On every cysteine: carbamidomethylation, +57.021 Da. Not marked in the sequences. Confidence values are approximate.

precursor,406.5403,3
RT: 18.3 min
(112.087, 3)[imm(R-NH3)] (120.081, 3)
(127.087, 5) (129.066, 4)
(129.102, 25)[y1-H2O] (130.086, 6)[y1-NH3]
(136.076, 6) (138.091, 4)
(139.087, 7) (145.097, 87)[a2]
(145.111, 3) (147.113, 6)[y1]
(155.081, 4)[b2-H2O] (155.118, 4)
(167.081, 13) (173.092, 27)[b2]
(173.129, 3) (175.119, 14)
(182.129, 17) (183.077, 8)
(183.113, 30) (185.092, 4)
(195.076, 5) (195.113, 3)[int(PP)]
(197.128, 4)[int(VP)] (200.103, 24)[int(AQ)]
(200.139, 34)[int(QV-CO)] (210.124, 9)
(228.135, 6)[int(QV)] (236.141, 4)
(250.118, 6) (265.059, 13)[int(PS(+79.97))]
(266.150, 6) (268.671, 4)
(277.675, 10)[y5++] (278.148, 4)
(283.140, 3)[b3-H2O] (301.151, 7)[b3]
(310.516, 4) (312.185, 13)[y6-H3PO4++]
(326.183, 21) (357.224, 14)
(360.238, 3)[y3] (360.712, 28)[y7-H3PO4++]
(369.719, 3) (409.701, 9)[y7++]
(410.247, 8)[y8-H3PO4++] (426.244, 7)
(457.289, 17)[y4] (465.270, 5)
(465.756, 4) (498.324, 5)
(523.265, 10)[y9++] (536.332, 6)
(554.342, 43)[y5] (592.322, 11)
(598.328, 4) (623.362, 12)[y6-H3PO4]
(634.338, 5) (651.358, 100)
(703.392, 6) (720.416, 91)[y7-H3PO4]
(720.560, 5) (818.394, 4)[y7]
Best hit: TAQVPS(+79.97)PPRGK (0.99)
PTMs: phosphorylation on S6
Calculated mass: 1216.5965 Da
Mass error: +2.1 ppm
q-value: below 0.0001
From protein: Apoptotic chromatin condensation inducer in the nucleus (Acin1, Q9JIX8)
Position in protein: 998-1008
Species: Mus musculus

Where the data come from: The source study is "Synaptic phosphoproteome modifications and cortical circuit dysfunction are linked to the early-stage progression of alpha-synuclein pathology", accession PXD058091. Sample organism: Mus musculus. Sample conditions: strain: C57; material: sensorimotor cortex homogenate; treatment: monomeric alpha-synuclein (control); time: 3 months post-injection; extract: phosphopeptide enrichment (PolyMAC). Peptides were generated by digestion with trypsin. For these measurements the instrument was Orbitrap Fusion Lumos and fragmentation was done by HCD.